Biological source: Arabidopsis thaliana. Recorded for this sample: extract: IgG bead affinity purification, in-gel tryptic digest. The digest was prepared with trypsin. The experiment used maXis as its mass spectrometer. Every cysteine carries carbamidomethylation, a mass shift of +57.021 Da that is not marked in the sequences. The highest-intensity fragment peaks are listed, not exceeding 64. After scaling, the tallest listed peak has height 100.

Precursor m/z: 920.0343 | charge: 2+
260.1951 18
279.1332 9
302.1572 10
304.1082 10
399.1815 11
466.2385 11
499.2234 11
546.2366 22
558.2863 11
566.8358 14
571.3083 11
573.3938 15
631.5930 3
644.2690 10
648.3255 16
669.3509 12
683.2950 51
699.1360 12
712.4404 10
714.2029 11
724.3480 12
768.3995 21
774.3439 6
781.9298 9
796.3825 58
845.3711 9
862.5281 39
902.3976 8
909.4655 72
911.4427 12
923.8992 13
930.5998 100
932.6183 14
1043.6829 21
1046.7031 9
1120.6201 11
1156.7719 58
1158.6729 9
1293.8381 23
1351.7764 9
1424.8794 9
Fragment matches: y2 = 260.1951; b3 = 304.1082; b4-H2O = 399.1815; b5 = 546.2366; y5 = 573.3938; b6 = 683.2950; b7 = 796.3825; y15^2 = 862.5281; b8 = 909.4655; y8 = 930.5998; y9 = 1043.6829; y10 = 1156.7719; y11 = 1293.8381
ID: DSTIEHLLPIFLSLLK, 99%
Formula: C87H143N19O24
Mass error: -0.7 ppm
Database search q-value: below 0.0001
Protein's organism: Arabidopsis thaliana
Observed mass: 1838.054 Da
Order not shown by the fragments: S2-T3, I4-E5, P9-F11, L12-L14, L15-K16